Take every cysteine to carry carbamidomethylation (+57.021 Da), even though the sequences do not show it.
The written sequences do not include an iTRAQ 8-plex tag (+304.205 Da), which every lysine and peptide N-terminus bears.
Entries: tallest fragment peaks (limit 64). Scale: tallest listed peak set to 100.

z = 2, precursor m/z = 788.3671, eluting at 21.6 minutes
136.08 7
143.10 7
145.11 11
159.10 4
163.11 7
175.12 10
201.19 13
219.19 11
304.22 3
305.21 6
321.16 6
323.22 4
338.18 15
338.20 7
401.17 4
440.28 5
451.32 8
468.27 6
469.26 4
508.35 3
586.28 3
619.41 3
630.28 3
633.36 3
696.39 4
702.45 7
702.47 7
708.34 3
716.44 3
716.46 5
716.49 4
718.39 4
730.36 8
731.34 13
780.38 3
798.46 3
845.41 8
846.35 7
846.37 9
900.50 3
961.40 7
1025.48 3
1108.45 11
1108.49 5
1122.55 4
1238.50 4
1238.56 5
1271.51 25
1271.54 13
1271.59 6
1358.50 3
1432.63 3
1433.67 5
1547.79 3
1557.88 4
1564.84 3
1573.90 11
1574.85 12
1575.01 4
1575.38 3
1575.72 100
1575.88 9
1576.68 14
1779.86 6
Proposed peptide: YFDDTYEYR, 99%
Elemental formula: C66[13C]7H98N15[15N]O23 | Calculated monoisotopic mass: 1574.7196 Da | Precursor mass error: +0.0 ppm | Explained intensity: 42% | Cleavages seen: 7 of 8 | Neutral mass: 1574.720 Da | Order not fixed by the main ion series: Y6-E7
Fragment assignments: y1 +R 175.12 | y2 +Y 338.18 | y4 +YE 630.28 | y5 +T 731.34 | y6 +D 846.37 | y7 +D 961.40 | y8 +F 1108.45 | b1 +Y 468.27 | b3 +FD 730.36 | b4 +D 845.41 | b7 +TYE 1238.56 | a1 440.28 | parent 1575.72 | immonium Y 136.08 | intact tag 305.21

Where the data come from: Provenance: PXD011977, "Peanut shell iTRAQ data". The sample was obtained from Arachis hypogaea. Sample details: run type: fraction series; material: shell; extract: high-pH reversed-phase peptide fraction; itraq channels: mixed treatment conditions. Peptides were generated by digestion with trypsin. The peptides were measured on TripleTOF 5600.